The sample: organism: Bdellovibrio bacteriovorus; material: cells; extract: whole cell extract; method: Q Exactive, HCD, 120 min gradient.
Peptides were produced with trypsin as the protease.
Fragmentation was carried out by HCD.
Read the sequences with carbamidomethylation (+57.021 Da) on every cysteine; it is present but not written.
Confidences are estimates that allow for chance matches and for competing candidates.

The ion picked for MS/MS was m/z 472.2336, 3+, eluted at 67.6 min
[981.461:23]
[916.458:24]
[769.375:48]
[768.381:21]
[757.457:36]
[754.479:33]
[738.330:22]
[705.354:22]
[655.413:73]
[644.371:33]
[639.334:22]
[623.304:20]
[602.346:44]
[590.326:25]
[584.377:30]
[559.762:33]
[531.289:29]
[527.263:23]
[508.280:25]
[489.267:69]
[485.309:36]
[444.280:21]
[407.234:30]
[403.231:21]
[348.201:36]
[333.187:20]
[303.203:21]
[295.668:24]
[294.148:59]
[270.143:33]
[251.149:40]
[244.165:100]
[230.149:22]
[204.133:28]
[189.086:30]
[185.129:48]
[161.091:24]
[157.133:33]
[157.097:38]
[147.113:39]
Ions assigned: 147.11 is y1+ +K, 294.15 is y2+ +M[Oxidation], 407.23 is y3+ +I, 508.28 is y4+ +T, 623.30 is y5+ +D, 738.33 is y6+ +D, 230.15 is y2-CH4SO+, 444.28 is y4-CH4SO+, 916.46 is y8-CH4SO+, 157.10 is a2+
Peptide candidates:
* SPLHLEDDTIM[Oxidation]K: very high
Calculated monoisotopic mass: 1413.6810 Da; Precursor error: -1.4 ppm; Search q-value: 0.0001; Protein: site-specific DNA-methyltransferase (adenine-specific) (hsdM, Q6MH61); Measured neutral mass: 1413.679 Da; Order taken from the database: S1-E6
Likely interfering peptide: STVAVAGLPK [z=2] - 189.09 is b2+, 244.17 is y2+, 485.31 is y5+, 584.38 is y6+, 655.41 is y7+, 754.48 is y8+